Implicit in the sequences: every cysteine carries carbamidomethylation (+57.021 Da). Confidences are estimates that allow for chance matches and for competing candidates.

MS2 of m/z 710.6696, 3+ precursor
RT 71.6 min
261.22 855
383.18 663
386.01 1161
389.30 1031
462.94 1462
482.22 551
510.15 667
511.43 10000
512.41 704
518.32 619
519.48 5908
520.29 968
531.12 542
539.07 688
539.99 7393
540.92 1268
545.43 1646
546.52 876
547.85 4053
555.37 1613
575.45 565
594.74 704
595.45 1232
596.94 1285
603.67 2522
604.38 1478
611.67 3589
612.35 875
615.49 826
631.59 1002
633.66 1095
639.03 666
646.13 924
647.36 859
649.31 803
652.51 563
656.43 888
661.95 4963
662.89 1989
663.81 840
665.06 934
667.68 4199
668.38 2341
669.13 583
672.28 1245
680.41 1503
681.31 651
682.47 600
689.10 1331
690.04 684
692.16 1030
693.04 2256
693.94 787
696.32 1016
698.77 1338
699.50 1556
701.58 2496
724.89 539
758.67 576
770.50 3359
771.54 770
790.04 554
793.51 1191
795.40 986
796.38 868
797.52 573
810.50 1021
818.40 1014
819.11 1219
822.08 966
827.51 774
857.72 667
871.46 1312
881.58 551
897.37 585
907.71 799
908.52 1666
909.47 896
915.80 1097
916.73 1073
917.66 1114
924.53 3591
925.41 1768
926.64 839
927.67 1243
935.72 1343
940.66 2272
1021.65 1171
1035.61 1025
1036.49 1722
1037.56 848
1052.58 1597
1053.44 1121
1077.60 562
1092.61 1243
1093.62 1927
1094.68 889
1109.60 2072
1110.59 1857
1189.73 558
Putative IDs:
#1 GAPGPDGNNGAQGPP(+15.99)GPQGVQGGK, 15%
#2 GAPGPDGNNGAQGP(+15.99)PGPQGVQGGK, 10%
#3 GAP(+15.99)GPDGNNGAQGPPGPQGVQGGK, 5%
Positional isomers that this scan does not fully resolve.
Neutral mass: 2128.987 Da
Fragment annotation for the leading candidate: 261.22 [y3] | 389.30 [y4] | 545.43 [y6] | 770.50 [y8] | 386.01 [y8^2] | 827.51 [y9] | 940.66 [y10] | 611.67 [y13^2] | 790.04 [y17^2] | 924.53 [y20^2] | 908.52 [b11] | 1036.49 [b12] | 1093.62 [b13] | 652.51 [b15^2] | 793.51 [b18^2] | 822.08 [b19^2] | 871.46 [b20^2] | 935.72 [b21^2] | 656.43 [y7-NH3] | 810.50 [y9-NH3] | 1077.60 [y12-NH3] | 771.54 [y8 iso1] | 909.47 [b11 iso1]

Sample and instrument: Biological source: Sus scrofa domesticus. Peptides were produced with trypsin as the protease. The data come from LTQ Orbitrap Elite. Fragment tolerance: 0.5 m/z.